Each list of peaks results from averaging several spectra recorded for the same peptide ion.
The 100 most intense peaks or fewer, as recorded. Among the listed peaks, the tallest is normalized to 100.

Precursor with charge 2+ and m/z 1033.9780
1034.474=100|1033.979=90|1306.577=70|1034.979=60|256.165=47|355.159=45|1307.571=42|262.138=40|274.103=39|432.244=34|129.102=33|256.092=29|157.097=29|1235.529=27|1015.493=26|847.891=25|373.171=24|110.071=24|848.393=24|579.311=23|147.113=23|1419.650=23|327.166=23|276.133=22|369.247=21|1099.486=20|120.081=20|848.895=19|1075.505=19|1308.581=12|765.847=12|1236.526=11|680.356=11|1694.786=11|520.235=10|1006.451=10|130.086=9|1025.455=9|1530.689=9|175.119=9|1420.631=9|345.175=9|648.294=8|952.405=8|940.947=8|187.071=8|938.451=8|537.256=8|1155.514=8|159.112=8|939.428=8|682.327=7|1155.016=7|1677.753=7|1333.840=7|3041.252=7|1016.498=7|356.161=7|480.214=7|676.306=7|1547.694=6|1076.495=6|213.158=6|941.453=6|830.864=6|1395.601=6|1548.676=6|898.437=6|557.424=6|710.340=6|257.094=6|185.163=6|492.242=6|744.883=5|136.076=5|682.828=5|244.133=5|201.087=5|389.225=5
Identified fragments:
* 147.113 = y1
* 262.138 = y2
* 432.244 = y4
* 579.311 = y5
* 680.356 = y6
* 938.451 = y8
* 1075.505 = y9
* 1235.529 = y10
* 1306.577 = y11
* 1419.650 = y12
* 710.340 = y12(2+)
* 1547.694 = y13
* 1694.786 = y14
* 847.891 = y14(2+)
* 940.947 = y16(2+)
* 187.071 = b2
* 274.103 = b3
* 373.171 = b4
* 520.235 = b5
* 648.294 = b6
* 129.102 = y1-18
* 130.086 = y1-17
* 244.133 = y2-18
* 1530.689 = y13-17
* 765.847 = y13-17(2+)
* 1677.753 = y14-17
* 256.092 = b3-18
* 355.159 = b4-18
* 952.405 = b17-17(2+)
* 345.175 = a4
* 492.242 = a5
* 1025.455 = p-17(2+)
* 1033.979 = p(2+)
* 276.133 = int FQ
* 110.071 = immonium H
* 120.081 = immonium F
* 257.094 = b3-18+i
* 356.161 = b4-18+i
* 848.393 = y14(2+)+i
* 848.895 = y14(2+)+2i
* 941.453 = y16(2+)+i
* 1034.474 = p(2+)+i
* 1034.979 = p(2+)+2i
* 1076.495 = y9+i
* 1236.526 = y10+i
* 1307.571 = y11+i
* 1308.581 = y11+2i
* 1420.631 = y12+i
* 1548.676 = y13+i
Peptide call: ADSVFQIAC[Carbamidomethyl]HEETFGLDK
Assignment confidence: almost certain
Formula: C90H135N23O31S
Bond coverage: 14 of 17
Protein: Phosphopentomutase (deoB, P0A6K6)
Residues whose order the peaks leave open: A1-D2, G15-L16

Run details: Source organism: Escherichia coli. Precursor fragmentation: HCD.